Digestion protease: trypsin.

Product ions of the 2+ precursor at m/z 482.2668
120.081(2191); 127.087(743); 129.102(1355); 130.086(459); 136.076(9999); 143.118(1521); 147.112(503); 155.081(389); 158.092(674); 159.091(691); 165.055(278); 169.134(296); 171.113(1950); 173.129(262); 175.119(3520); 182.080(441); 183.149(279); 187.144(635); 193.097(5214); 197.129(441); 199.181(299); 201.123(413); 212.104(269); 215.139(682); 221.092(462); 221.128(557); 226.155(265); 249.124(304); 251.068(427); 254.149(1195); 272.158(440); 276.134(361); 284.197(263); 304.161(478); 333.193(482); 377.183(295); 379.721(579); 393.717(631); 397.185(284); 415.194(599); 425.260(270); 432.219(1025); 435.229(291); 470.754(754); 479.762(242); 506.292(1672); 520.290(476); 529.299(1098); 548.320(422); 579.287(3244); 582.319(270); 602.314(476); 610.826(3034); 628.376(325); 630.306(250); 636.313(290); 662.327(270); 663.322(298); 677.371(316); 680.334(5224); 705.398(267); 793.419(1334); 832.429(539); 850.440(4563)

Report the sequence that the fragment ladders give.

The neutral mass is 962.519 Da for the 2+ precursor at m/z 482.2668.

Reading the y ions from the C-terminus, with water plus a proton (19.018) as the start:
y1 175.119: +156.101 = R
y2 304.161: +129.042 = E
y3 432.219: +128.058 = Q
y4 579.287: +147.068 = F
y5 680.334: +101.047 = T
y6 793.419: +113.085 = L/I
y7 850.440: +57.021 = G
Subtract the last y ion from the whole peptide (MH+): 113.09 = L/I

Reading the b ions from the N-terminus, with a proton (1.007) as the start:
b2 171.113: +170.106 = a gap consistent with A + V, or G + L/I
b3 284.197: +113.084 = L/I

Match = LGLTFQER, mass (calc.) = 962.519 Da. The steps do not tell L from I, so the letters chosen there are not shown by the ladders.

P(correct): 99%
Ions assigned: 175.119 = y(1) | 304.161 = y(2) | 432.219 = y(3) | 579.287 = y(4) | 680.334 = y(5) | 793.419 = y(6) | 850.440 = y(7) | 171.113 = b(2) | 284.197 = b(3) | 158.092 = y(1)-NH3 | 415.194 = y(3)-NH3 | 662.327 = y(5)-H2O | 832.429 = y(7)-H2O | 143.118 = a(2) | 187.144 = LT-CO internal | 197.129 = LT-H2O internal | 215.139 = LT internal | 221.128 = TF-CO internal | 249.124 = TF internal | 254.149 = GLT-H2O internal | 272.158 = GLT internal | 276.134 = FQ internal | 377.183 = TFQ internal | 120.081 = imm F